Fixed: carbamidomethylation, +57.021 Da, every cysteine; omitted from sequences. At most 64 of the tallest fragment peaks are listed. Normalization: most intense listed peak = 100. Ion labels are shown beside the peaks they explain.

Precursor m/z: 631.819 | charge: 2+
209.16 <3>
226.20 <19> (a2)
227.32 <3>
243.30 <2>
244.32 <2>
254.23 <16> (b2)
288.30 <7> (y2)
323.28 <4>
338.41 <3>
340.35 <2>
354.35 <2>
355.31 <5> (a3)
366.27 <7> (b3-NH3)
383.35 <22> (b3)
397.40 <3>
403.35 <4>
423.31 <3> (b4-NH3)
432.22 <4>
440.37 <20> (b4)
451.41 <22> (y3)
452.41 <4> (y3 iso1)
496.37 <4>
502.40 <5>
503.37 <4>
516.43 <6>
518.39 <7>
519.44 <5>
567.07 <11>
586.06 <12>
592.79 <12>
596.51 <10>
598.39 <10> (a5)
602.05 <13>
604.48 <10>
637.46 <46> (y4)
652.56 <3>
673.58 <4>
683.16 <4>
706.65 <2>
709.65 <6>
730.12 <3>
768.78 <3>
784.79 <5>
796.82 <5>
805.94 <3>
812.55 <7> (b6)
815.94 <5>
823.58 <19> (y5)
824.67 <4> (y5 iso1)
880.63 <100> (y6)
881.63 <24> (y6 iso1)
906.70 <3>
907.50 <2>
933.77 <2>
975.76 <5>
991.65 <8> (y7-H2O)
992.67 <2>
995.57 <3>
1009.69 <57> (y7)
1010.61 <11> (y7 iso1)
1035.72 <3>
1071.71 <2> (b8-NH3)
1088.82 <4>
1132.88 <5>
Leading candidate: [Delta:H(2)C(2)]-NLEGWWYIR - 0.85
Mods: an acetaldehyde adduct on the N-terminus; Calculated mass: 1261.6244 Da; Backbone bonds with an ion: 6 of 8; From protein: SH3 and PX domain-containing protein 2A (SH3PXD2A, Q5TCZ1); Stretches of unproven order: N1-L2, I8-R9

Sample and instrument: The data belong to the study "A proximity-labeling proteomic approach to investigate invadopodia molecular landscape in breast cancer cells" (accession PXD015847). Species: Homo sapiens. The sample: strain: MDA-MB-231; material: cells; extract: avidin pulldown of biotinylated proteins. The protein sample was treated with trypsin for digestion. What were the spectra measured on? LTQ Orbitrap Velos. Expect fragment mass errors of up to 0.5 m/z.